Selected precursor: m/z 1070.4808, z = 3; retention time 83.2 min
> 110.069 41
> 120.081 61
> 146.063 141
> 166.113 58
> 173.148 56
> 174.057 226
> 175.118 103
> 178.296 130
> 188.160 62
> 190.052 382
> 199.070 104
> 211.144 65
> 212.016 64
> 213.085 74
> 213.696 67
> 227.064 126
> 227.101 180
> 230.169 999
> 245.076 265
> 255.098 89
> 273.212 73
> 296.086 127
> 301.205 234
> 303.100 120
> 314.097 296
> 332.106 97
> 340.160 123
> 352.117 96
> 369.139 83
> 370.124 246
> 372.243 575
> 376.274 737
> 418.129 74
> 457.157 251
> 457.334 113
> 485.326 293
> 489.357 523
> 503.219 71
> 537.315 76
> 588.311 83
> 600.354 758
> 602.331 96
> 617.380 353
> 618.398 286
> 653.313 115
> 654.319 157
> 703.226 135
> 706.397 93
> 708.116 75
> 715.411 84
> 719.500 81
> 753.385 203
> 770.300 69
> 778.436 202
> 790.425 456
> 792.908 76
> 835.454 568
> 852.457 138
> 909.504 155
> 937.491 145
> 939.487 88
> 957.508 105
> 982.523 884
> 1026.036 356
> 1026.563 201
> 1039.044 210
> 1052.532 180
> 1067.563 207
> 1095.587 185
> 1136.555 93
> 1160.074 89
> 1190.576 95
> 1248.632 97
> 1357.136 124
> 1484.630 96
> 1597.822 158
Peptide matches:
* [Acetyl]-MEDSM[Oxidation]DM[Oxidation]NMSPLRPQNYLFGC[Carbamidomethyl]ELK[TMT6plex]: 45%
* [Acetyl]-MEDSM[Oxidation]DMNM[Oxidation]SPLRPQNYLFGC[Carbamidomethyl]ELK[TMT6plex]: 30%
* [Acetyl]-MEDSMDM[Oxidation]NM[Oxidation]SPLRPQNYLFGC[Carbamidomethyl]ELK[TMT6plex]: 25%
The peaks do not settle the modification site.
Source protein: Nucleophosmin (Npm1, Q5BL09)
Protein positions: 1-24
Species: Mus musculus
Peak annotations for the leading candidate:
230.169  cleaved tag
982.523  y(6)+
376.274  y(1)+
835.454  y(5)+
489.357  y(2)+
790.425  y(11)-H2O++
1026.036  y(15)++
314.097  int EDS-H2O
618.398  y(3)+
174.057  b(1)+
778.436  y(4)+
1095.587  y(7)+
1597.822  y(11)+
146.063  a(1)+
340.160  int PQN
303.100  b(2)+
332.106  int EDS
706.397  int PLRPQN
418.129  b(3)+
503.219  int PQNY
120.081  imm(F)

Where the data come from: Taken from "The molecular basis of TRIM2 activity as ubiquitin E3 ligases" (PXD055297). Species in the dataset: Homo sapiens and Mus musculus. Conditions of this sample: method: TMT isobaric labelling, high pH reversed-phase fractionation, nanoLC-MS/MS DDA; fraction: fraction 11. Protease used: trypsin. The data were collected using HCD fragmentation.